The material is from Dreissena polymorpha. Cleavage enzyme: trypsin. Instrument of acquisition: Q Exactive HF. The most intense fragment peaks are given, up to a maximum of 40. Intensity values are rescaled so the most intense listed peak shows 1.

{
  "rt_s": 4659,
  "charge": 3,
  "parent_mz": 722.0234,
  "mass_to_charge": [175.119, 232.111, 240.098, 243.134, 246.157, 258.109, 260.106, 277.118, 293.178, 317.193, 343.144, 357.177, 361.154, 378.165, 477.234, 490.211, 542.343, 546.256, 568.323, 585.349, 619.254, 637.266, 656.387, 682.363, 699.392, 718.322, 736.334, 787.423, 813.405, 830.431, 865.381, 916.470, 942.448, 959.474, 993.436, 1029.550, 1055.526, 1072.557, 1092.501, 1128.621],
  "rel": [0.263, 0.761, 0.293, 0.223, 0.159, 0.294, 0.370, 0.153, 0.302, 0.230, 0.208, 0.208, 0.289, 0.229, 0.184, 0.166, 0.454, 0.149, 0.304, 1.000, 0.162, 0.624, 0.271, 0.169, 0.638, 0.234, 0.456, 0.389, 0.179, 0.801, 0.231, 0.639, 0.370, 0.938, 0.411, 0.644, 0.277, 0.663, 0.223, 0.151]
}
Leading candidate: C(+57.02)VTFEVEQVIEMNPK(+43.01)AAR (0.90)
Molecular formula: C92H150N26O30S2; Monoisotopic mass: 2163.0453 Da; Precursor error: +1.4 ppm; Bond coverage: 14 of 17; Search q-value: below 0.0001; Observed mass: 2163.048 Da
Annotated peaks:
m/z 175.12: y_1
m/z 232.11: a_2
m/z 240.10: internal-EQ-H2O
m/z 243.13: internal-IE
m/z 246.16: y_2
m/z 258.11: internal-EQ
m/z 260.11: b_2
m/z 277.12: internal-FE
m/z 293.18: y_5(2+)
m/z 317.19: y_3
m/z 343.14: b_3-H2O
m/z 357.18: internal-VEQ
m/z 361.15: b_3
m/z 378.17: internal-TFE
m/z 477.23: internal-VTFE
m/z 490.21: b_4-H2O
m/z 568.32: y_5-NH3
m/z 585.35: y_5
m/z 619.25: b_5-H2O
m/z 637.27: b_5
m/z 682.36: y_6-NH3
m/z 699.39: y_6
m/z 718.32: b_6-H2O
m/z 736.33: b_6
m/z 813.41: y_7-NH3
m/z 830.43: y_7
m/z 865.38: b_7
m/z 942.45: y_8-NH3
m/z 959.47: y_8
m/z 993.44: b_8
m/z 1055.53: y_9-NH3
m/z 1072.56: y_9
m/z 1092.50: b_9